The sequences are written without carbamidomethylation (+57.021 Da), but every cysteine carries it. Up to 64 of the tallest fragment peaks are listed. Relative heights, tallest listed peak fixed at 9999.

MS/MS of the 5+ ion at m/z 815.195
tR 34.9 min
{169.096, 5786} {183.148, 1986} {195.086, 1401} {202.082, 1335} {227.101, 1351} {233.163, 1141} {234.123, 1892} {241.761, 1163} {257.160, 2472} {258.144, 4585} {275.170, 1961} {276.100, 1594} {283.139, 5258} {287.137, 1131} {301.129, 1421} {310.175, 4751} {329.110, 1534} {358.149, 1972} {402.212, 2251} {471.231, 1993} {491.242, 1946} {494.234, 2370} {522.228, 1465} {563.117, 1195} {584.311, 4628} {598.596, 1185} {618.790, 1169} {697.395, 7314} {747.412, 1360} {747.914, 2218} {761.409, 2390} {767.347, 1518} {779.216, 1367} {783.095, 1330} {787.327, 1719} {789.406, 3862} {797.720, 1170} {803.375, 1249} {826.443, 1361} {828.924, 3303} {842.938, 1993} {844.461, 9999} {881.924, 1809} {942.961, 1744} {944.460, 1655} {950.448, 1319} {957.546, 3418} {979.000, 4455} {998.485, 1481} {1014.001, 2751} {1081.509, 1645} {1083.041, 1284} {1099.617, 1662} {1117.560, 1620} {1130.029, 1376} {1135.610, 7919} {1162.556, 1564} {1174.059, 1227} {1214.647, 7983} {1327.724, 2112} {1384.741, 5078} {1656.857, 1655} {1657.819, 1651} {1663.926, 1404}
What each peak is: internal-GH (195.09), y2-H2O (257.16), y2-NH3 (258.14), y2 (275.17), internal-HY (301.13), internal-GHY (358.15), b4 (471.23), y4 (491.24), b5 (584.31), b6 (697.40), b14(2+) (761.41), y14-H2O(2+) (767.35), y7 (789.41), b15(2+) (842.94), b7 (844.46), b8 (957.55), b10 (1099.62), b11 (1214.65), b12 (1327.72), b13 (1384.74)
First choice: NRAEILFLAADLGHYVGDAHM(+15.99)PLHTSANHDGQLTDQK, 90%
Mods: oxidation on M21 | Chemical formula: C176H271N53O57S | Theoretical neutral mass: 4070.9657 Da | Backbone bonds with an ion: 14 of 36 | Protein's organism: Flavobacterium johnsoniae | Measured neutral mass: 4070.939 Da

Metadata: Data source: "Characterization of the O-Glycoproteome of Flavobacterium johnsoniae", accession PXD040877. Material from Flavobacterium johnsoniae UW101 was analysed. Conditions of this sample: strain: UW101; material: soluble fraction; extract: SDS-PAGE gel bands, trypsin digest. The proteins underwent trypsin digestion. Spectrometer: Orbitrap Fusion Lumos.